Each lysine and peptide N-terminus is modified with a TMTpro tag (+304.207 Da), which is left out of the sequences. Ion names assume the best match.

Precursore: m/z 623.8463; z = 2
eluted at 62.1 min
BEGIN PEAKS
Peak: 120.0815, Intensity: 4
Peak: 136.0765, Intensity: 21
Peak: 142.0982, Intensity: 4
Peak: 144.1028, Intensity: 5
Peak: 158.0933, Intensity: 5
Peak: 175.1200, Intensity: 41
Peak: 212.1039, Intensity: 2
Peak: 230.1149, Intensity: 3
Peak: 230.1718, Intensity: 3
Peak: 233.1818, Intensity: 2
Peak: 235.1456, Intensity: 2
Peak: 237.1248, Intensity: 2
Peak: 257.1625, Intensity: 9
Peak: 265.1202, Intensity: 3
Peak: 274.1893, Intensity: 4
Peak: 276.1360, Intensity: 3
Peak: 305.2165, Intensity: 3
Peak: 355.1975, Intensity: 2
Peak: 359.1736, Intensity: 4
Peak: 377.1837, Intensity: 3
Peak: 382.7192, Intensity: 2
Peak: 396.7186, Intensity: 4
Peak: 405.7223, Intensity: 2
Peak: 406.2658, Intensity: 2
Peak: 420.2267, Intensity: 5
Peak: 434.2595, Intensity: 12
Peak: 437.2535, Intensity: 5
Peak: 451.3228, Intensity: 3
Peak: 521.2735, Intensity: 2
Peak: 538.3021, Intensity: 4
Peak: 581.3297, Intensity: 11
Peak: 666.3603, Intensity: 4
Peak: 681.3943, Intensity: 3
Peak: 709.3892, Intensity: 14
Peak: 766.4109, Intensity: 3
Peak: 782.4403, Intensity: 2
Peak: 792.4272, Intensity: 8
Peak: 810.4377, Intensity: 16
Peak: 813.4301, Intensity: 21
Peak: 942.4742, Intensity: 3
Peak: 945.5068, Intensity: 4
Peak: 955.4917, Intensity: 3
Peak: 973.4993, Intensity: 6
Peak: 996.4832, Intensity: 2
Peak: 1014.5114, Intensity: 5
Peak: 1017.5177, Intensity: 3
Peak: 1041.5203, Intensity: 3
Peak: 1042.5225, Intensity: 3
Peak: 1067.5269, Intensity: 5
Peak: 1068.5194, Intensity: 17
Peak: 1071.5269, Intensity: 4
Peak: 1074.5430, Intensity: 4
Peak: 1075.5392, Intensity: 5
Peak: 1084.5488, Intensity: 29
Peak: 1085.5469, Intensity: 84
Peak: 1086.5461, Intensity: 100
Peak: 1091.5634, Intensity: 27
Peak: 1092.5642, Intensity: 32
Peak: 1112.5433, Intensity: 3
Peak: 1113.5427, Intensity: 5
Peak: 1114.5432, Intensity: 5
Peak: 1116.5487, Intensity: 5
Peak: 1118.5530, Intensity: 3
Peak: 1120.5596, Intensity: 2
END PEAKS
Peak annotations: y1 = 175.1200, y2 = 274.1893, y3 = 437.2535, y4 = 538.3021, y5 = 666.3603, y6 = 813.4301, b1 = 434.2595, b2 = 581.3297, b3 = 709.3892, b4 = 810.4377, b5 = 973.4993, y1-NH3 = 158.0933, y2-NH3 = 257.1625, y3-NH3 = 420.2267, y4-NH3 = 521.2735, b4-H2O = 792.4272, b5-H2O = 955.4917, a1 = 406.2658, a3 = 681.3943, a4 = 782.4403, a5 = 945.5068, FQT-H2O internal = 359.1736, FQT internal = 377.1837, Imm-F = 120.0815, Imm-Y = 136.0765, whole tag = 305.2165
Ranked matches:
1) EFQTYVR: 0.99
Formula: C51[13C]7H88N12[15N]2O16 | Calculated mass: 1245.6678 Da | Protein match: AP-3 complex subunit beta-1 (Ap3b1, Q9Z1T1) | Precursor neutral mass: 1245.678 Da

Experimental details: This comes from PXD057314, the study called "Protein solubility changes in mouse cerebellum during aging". Material from Mus musculus was analysed. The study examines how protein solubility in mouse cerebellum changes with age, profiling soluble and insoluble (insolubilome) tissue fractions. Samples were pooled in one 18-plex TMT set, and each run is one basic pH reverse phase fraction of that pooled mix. Experimental condition: run type: fraction series; material: cerebellum; fraction: 64. Proteins were cut into peptides with trypsin. Fragmentation by HCD; spectra measured on Orbitrap Exploris 480.